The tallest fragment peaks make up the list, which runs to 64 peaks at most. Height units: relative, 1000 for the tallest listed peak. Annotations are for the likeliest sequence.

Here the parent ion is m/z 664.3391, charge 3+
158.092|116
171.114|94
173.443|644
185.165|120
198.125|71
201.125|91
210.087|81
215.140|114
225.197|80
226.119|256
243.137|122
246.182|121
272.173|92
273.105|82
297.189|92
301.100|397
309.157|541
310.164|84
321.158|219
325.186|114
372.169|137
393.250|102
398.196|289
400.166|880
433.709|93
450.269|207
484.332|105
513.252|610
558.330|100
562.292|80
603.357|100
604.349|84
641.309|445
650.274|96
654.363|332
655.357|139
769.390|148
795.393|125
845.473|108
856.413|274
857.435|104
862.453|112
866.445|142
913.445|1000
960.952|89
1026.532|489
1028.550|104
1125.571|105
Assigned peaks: AV internal 171.114, QP-CO internal 198.125, QP internal 226.119, y2 246.182, a2 273.105, b2 301.100, PGAV internal 325.186, a3 372.169, y3 393.250, b3 400.166, y4 450.269, b4 513.252, b5 641.309, y6 654.363, y7 769.390, b7 795.393, y8 856.413, y9 913.445, y10 1026.532
Proposed peptide: (+26)-NC(cam)VIQPGAVIGSDGFGFVK
How sure: fairly high, 90%
PTMs: an acetaldehyde adduct on the N-terminus and carbamidomethylation on C2
Mass error: -1.4 ppm
Share of listed intensity explained: 58%
Backbone bonds with an ion: 13 of 18
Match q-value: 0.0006
Protein match: UDP-3-O-acylglucosamine N-acyltransferase (lpxD, Q8R6D9)
Position in protein: 165-183
Taxon: Fusobacterium nucleatum

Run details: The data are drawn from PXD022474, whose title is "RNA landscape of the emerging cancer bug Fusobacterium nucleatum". The sample was obtained from Fusobacterium nucleatum subsp. nucleatum ATCC 23726. Proteins were proteolysed with trypsin. Spectra were acquired by HCD fragmentation; the instrument was Orbitrap Fusion.